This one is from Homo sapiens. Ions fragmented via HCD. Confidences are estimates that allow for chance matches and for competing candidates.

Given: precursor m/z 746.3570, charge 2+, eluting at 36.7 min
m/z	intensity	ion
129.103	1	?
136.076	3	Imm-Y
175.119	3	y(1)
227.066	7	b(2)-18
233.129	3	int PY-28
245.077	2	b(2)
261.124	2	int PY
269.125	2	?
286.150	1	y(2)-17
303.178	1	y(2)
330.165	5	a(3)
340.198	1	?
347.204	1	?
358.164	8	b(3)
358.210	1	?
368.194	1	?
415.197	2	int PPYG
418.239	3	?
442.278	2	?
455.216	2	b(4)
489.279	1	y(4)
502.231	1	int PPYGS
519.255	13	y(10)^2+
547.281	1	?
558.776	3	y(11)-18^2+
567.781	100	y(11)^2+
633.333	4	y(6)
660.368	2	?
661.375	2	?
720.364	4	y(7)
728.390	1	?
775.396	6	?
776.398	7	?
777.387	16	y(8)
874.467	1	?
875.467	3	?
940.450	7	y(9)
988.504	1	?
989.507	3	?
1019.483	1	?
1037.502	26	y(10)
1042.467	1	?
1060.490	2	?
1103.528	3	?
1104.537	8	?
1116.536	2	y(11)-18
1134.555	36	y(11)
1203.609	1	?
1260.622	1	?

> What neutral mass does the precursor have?
That works out to 1490.699 Da: (m/z − 1.00728) × 2.

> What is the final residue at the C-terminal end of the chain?
Arginine, i.e. R.

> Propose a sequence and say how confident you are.
[+42.0106]-SDLPPYGSGSSVQR
ID confidence: confident

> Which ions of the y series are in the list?
y1, y2, y4, y6, y7, y8, y9, y10 and y11.